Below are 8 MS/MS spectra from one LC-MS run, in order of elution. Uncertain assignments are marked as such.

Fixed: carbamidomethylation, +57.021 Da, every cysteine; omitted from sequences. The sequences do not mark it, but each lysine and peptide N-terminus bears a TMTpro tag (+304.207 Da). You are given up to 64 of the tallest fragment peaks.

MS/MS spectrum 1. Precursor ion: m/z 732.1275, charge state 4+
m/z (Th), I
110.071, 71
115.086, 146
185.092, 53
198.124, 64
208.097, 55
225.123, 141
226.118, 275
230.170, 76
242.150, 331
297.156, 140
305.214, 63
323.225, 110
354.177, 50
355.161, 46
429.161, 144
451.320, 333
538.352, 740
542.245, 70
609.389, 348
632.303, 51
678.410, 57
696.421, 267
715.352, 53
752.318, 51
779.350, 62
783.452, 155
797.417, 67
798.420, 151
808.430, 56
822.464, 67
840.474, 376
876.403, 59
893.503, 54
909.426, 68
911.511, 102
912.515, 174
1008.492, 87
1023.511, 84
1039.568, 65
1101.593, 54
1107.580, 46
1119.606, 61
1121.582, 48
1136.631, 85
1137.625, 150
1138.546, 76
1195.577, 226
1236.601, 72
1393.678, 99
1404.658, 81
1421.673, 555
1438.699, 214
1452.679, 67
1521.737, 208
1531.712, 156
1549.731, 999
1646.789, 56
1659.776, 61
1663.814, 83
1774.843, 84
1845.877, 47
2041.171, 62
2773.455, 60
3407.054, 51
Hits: no peptide assigned

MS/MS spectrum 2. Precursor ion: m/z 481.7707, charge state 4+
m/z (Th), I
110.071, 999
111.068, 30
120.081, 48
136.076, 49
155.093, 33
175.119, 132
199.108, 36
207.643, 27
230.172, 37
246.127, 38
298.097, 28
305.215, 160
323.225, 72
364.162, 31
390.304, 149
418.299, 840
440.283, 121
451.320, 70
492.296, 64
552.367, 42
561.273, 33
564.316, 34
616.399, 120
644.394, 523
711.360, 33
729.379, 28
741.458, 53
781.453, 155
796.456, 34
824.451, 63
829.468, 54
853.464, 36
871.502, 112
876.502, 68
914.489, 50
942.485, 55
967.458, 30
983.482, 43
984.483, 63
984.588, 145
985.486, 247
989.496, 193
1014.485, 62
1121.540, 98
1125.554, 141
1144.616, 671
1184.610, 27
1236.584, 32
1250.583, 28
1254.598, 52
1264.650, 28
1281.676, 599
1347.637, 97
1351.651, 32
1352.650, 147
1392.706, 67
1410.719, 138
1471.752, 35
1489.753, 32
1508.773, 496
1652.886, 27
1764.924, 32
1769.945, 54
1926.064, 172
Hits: unassigned

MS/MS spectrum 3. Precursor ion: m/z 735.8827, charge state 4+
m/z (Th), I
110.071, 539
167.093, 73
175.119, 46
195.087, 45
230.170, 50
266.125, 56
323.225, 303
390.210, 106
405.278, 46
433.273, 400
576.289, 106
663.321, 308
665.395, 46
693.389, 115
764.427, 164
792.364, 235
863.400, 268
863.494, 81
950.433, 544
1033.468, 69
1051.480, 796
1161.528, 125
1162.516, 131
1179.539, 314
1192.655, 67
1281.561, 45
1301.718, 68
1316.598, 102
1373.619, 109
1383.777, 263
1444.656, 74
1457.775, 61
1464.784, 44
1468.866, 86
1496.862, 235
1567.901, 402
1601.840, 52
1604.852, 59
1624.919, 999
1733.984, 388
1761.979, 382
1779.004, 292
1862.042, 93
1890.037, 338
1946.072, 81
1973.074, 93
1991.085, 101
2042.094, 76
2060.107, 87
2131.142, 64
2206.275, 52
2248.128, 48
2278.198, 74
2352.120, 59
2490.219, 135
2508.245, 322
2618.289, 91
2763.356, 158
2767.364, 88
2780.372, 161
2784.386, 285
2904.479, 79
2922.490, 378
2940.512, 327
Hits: none found

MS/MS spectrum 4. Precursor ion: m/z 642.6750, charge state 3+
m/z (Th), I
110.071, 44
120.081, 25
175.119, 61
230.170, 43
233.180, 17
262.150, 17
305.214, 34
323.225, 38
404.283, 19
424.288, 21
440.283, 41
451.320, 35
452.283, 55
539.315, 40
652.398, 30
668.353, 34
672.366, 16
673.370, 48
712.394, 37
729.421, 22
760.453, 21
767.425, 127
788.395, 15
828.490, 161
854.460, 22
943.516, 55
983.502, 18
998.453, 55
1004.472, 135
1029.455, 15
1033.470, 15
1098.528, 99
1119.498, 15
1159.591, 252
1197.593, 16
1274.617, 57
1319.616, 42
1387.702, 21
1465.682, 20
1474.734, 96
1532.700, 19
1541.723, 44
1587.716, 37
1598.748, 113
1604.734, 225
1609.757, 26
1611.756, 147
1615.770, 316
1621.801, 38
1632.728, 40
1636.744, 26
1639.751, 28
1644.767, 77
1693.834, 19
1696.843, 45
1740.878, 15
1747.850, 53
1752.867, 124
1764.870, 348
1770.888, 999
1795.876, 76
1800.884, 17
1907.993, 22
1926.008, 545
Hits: no peptide assigned

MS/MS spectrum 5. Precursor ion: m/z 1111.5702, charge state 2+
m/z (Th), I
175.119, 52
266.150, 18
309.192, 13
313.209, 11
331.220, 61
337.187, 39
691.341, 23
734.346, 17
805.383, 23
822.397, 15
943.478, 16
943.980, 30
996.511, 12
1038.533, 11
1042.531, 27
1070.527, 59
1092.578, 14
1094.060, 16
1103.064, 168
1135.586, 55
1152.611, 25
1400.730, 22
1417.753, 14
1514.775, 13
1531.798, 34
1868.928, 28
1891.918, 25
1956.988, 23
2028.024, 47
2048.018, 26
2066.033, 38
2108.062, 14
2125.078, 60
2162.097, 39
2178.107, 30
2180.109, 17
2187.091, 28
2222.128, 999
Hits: not identified

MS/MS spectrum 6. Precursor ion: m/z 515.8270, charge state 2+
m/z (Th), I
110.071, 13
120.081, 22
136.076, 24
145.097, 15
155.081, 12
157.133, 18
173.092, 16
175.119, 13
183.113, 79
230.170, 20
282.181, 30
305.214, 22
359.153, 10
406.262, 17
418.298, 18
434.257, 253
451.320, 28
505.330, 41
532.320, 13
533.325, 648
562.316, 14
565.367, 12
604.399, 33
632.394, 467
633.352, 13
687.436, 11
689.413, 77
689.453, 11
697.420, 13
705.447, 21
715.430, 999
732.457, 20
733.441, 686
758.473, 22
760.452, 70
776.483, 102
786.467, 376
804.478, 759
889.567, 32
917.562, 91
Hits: unassigned

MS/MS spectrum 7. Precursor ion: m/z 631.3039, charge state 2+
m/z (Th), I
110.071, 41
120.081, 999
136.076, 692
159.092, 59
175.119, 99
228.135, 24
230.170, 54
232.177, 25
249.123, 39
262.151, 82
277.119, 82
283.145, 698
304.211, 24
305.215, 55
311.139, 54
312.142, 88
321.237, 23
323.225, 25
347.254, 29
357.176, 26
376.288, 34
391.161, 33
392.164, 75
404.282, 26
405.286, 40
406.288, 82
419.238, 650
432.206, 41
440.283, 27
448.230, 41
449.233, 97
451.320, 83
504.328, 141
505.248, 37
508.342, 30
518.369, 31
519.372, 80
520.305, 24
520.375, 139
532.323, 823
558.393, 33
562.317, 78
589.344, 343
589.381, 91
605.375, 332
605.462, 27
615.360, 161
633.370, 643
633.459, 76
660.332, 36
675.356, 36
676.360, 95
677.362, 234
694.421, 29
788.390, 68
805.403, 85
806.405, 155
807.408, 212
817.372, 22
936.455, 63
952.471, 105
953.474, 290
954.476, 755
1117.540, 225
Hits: unidentified

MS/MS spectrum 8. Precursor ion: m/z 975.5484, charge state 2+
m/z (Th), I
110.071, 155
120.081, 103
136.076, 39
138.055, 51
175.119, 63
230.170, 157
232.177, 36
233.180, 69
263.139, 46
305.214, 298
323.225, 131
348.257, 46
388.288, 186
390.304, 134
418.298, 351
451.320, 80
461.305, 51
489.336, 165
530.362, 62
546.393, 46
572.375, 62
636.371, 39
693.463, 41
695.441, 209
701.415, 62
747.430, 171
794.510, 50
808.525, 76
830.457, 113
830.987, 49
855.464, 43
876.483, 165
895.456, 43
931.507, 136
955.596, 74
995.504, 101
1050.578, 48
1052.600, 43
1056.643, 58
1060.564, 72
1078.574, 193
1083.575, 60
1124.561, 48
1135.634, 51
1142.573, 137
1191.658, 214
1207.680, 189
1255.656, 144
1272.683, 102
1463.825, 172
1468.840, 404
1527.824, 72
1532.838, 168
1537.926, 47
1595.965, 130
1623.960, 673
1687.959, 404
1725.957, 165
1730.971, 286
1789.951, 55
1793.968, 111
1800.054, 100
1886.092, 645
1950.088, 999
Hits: none found

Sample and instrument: Species sampled: Rattus norvegicus. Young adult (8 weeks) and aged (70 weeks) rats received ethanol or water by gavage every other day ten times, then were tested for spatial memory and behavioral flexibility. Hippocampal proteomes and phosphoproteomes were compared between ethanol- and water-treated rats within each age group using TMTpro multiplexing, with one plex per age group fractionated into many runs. The sample: material: hippocampus; time: young adult (8 weeks old at start); tmt mix: ethanol gavage and water gavage rats; fraction: 7. Enzyme: trypsin. What were the spectra measured on? Q Exactive HF.